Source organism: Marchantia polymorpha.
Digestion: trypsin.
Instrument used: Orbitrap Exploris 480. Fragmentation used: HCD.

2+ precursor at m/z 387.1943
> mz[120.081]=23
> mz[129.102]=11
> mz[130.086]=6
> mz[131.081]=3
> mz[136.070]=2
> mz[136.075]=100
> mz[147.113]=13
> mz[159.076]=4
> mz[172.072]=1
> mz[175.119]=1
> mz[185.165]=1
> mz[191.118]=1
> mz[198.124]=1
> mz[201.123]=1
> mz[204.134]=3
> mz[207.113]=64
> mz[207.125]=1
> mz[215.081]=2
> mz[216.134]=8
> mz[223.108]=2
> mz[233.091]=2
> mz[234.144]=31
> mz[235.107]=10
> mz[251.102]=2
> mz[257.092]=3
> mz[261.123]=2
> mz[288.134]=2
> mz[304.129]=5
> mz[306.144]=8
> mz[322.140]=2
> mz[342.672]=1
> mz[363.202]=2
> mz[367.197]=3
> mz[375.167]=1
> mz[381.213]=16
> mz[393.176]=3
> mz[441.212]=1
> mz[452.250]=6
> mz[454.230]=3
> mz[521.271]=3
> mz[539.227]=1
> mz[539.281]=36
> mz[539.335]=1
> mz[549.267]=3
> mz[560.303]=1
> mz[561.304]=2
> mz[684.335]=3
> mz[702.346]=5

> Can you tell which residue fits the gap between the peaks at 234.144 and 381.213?
Measured gap 147.069 versus residue mass 147.068: a match to phenylalanine (F).

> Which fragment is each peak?
147.113 y1 | 234.144 y2 | 381.213 y3 | 452.250 y4 | 539.281 y5 | 702.346 y6 | 235.107 b2 | 322.140 b3 | 393.176 b4 | 129.102 y1-18 | 130.086 y1-17 | 216.134 y2-18 | 363.202 y3-18 | 521.271 y5-18 | 684.335 y6-18 | 342.672 y6-18(2+) | 304.129 b3-18 | 375.167 b4-18 | 207.113 a2 | 131.081 internal-SA-28 | 159.076 internal-SA | 223.108 internal-YS-28 | 233.091 internal-YS-18 | 251.102 internal-YS | 288.134 internal-SAF-18 | 306.144 internal-SAF | 120.081 immonium F | 136.075 immonium Y

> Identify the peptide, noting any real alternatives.
AYSAFSK [high]

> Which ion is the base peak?
m/z 136.075 is labelled immonium Y, which refers to the immonium ion of tyrosine.

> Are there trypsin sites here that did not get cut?
No missed cleavages.

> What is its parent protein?
Uncharacterized protein (Mp_7g08290, A0AAF6BXD1), residues 692 to 698; it is shared, with other genes numbering 1.

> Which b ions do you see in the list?
b2, b3 and b4.